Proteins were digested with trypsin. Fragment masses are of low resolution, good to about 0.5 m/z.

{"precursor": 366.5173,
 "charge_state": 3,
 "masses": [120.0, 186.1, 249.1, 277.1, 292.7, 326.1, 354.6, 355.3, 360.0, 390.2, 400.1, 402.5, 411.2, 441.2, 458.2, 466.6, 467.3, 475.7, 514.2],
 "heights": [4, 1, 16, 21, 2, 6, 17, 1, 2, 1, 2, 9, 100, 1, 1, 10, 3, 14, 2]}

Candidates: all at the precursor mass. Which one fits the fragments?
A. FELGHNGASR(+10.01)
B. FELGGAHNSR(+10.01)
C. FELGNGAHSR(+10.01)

FELGHNGASR(+10.01), candidate A. b and y ions matched in the spectrum: 9 for A, 6 for B and 6 for C.

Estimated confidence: 0.99
Peak assignments: b2 277.1, y7++ 354.6, y8-H2O++ or y8-NH3++ 402.5, y8++ 411.2, y9-H2O++ 466.6, y9++ 475.7, y5 514.2